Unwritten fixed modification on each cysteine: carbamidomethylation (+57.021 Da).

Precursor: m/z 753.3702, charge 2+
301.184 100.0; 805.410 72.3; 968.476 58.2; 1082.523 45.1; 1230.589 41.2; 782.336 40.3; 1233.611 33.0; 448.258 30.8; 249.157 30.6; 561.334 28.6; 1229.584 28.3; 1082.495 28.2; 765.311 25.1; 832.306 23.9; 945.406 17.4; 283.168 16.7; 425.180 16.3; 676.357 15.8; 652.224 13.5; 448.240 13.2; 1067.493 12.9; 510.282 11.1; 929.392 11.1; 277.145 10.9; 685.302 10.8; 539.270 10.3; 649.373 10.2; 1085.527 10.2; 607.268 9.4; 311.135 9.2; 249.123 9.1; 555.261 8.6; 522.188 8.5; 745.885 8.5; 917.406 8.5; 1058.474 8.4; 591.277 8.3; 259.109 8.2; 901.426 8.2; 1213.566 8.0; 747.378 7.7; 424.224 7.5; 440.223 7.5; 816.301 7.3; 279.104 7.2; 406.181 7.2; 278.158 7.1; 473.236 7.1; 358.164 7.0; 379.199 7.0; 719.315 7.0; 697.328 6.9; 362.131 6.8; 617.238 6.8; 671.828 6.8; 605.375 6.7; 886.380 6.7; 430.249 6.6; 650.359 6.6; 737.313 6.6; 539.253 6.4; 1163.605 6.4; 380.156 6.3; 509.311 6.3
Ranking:
1) IYFNYEDLFPGK	high
Modifications: none
Formula: C74H100N14O20
Error: +1.3 ppm
Cleavages seen: 8 of 11
Protein match: Hypothetical lipoprotein (Fjoh_1436, A5FJZ6)
Residues: 310-321
Organism: Flavobacterium johnsoniae
Measured neutral mass: 1504.726 Da
Order not fixed by the main ion series: I1-Y2, P10-K12
What each peak is:
- 301.184: y3+
- 448.258: y4+
- 561.334: y5+
- 676.357: y6+
- 805.410: y7+
- 968.476: y8+
- 1082.523: y9+
- 1229.584: y10+
- 424.224: b3+
- 945.406: b7+
- 1058.474: b8+
- 249.157: a2+
- 917.406: a7+
- 358.164: int(EDL)
- 425.180: int(YFN)
- 473.236: int(DLFP)
- 1230.589: y10+ isotope

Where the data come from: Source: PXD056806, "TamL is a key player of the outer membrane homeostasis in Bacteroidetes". The sample is from Flavobacterium johnsoniae. Experimental condition: medium: CYE medium. The sample was digested using trypsin. Note that the instrument was timsTOF Pro.